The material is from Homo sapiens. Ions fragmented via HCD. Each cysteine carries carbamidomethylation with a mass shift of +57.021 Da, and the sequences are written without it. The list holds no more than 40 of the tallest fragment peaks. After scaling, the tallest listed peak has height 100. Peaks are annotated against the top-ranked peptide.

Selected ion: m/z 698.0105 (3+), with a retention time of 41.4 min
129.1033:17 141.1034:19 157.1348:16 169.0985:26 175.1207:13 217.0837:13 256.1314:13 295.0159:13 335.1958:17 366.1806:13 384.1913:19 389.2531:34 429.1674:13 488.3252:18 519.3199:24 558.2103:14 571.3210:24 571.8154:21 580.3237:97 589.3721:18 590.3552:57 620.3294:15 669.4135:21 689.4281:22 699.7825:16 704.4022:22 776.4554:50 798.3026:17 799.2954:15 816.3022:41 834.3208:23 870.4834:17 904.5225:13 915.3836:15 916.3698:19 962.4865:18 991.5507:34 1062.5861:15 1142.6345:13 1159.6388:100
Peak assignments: y3 +TSK at 335.1958, y5 +AL at 519.3199, y6 +A at 590.3552, y7 +V at 689.4281, y8 +S at 776.4554, y9 +Q at 904.5225, y10 +S at 991.5507, y11 +A at 1062.5861, y12 +P at 1159.6388, y12++ at 580.3237, b8 at 834.3208, y1-H2O at 129.1033, y12-NH3 at 1142.6345, y12-H2O++ at 571.3210, y12-NH3++ at 571.8154, b4-H2O at 429.1674, b5-H2O at 558.2103, b8-H2O at 816.3022, b9-H2O at 915.3836, b9-NH3 at 916.3698, internal PA-CO at 141.1034, internal PA at 169.0985, internal SE at 217.0837, internal PAS at 256.1314, internal PASQ at 384.1913
Hits:
1) ETSEEGNSVPASQSVAALTSK (99%)
Modifications: none; Chemical formula: C85H142N24O37; Theoretical neutral mass: 2090.9968 Da; Mass error: +6.2 ppm; From protein: BRCA1-A complex subunit RAP80 (UIMC1, Q96RL1); Position in protein: 408-428; Species: Homo sapiens